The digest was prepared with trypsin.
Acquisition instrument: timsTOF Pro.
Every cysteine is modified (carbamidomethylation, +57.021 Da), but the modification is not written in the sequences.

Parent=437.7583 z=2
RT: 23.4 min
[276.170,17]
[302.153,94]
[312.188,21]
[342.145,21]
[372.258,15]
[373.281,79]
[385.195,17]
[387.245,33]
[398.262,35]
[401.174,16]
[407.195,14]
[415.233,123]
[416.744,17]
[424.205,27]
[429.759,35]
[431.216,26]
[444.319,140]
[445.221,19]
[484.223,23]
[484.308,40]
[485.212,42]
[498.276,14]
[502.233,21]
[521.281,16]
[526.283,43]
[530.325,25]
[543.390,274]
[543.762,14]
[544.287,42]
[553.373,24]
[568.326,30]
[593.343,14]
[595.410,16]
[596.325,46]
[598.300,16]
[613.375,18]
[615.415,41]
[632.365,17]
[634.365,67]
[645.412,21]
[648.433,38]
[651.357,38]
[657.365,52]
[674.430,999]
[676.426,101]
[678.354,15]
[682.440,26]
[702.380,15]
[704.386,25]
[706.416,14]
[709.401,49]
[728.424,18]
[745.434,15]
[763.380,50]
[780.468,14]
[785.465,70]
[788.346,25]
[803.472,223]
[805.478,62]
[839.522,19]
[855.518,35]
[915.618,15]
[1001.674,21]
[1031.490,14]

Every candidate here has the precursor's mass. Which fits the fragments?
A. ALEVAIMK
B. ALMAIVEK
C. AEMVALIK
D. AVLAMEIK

Answer: C (AEMVALIK).

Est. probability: 99%
Annotation:
  373.281 y3 +LIK
  444.319 y4 +A
  543.390 y5 +V
  674.430 y6 +M
  803.472 y7 +E
  502.233 b5
  785.465 y7-H2O
  484.223 b5-H2O
  302.153 int(MVA)